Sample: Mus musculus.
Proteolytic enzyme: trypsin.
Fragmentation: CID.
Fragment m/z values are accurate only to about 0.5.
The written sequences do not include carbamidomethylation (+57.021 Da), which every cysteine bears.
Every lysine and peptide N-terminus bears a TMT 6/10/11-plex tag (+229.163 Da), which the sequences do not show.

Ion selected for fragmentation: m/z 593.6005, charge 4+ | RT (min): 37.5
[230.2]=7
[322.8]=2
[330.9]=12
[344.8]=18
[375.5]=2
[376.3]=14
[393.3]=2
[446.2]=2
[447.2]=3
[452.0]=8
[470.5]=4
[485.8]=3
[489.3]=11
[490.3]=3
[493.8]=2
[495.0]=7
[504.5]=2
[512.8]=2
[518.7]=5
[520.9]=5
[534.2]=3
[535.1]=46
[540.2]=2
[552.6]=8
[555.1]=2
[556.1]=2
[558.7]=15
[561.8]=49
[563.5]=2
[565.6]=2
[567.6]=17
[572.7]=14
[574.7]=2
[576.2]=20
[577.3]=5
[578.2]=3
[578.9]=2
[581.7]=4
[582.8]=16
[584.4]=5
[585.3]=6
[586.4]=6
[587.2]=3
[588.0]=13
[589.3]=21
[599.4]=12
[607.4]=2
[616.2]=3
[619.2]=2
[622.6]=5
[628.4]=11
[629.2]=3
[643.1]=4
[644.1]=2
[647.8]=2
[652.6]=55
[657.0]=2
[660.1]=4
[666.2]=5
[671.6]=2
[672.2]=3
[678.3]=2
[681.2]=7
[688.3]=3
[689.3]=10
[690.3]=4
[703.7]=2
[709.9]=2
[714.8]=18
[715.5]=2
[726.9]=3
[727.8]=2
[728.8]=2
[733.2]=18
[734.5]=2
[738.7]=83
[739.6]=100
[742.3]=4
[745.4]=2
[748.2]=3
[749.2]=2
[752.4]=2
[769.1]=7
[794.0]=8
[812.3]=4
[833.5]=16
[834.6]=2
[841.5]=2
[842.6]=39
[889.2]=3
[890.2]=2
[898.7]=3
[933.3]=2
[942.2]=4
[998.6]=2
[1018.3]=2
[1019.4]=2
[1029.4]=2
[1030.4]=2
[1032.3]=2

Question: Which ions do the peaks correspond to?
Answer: y1 = 376.3; y2 = 489.3; y3 = 576.2; y4 = 689.3; y8^2+ = 588.0; y9^2+ = 652.6; y12^2+ = 794.0; y13^2+ = 842.6; b1 = 330.9; b2 = 688.3; b2^2+ = 344.8; b6^2+ = 535.1; b13^3+ = 628.4; b11^3+ or y13^3+ = 561.8; b7^2+ or b12^3+ = 599.4; b9-H2O^2+ or b9-NH3^2+ = 733.2; p-H2O^4+ = 589.3; y2 M+1 = 490.3; y3 M+1 = 577.3; y4 M+1 = 690.3

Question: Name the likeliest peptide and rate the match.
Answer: TKPPGEEREAEISLK (firm)

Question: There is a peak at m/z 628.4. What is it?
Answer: Identity of m/z 628.4: b13^3+ - the first 13 residues (TKPPGEEREAEIS), charge 3+.

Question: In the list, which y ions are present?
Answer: y1, y2, y3, y4, y8, y9, y12 and y13.

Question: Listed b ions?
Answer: b1, b2, b6 and b13.